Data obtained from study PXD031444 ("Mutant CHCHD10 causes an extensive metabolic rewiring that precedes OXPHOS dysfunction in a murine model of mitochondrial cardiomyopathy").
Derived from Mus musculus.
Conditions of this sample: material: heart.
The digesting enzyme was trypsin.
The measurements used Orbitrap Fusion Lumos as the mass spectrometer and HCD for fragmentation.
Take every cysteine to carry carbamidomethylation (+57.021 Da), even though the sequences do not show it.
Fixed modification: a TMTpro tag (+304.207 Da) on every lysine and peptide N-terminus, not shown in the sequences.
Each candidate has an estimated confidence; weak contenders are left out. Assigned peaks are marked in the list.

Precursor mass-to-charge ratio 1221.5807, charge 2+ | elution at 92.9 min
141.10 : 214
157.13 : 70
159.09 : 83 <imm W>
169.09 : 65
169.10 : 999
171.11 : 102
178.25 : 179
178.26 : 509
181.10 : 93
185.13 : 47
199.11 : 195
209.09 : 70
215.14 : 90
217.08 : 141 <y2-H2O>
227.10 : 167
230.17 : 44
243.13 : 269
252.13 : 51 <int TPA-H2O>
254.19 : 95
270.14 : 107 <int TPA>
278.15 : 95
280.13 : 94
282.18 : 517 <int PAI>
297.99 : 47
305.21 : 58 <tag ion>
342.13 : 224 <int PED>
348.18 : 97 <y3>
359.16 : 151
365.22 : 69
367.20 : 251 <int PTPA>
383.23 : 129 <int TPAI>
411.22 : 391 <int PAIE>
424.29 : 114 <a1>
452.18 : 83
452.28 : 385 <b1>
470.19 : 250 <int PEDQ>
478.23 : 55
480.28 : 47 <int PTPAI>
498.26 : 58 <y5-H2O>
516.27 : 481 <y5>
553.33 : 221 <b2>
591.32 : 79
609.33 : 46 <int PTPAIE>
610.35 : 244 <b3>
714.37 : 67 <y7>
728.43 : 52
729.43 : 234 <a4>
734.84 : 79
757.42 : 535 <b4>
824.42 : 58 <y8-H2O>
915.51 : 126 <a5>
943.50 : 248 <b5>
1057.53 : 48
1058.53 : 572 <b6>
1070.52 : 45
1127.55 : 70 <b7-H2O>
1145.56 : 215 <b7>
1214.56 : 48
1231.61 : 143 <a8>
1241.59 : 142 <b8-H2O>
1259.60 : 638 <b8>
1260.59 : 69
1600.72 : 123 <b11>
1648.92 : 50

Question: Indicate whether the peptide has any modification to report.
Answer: Negative.

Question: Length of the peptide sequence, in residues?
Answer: 19 residues in total.

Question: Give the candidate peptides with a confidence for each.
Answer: FTGFWDSNPEDQPTPAIES
Posterior probability: 0.99

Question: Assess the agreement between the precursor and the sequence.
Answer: A theoretical m/z of 1221.5747 puts the error at +4.9 ppm.

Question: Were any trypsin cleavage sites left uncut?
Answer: None present.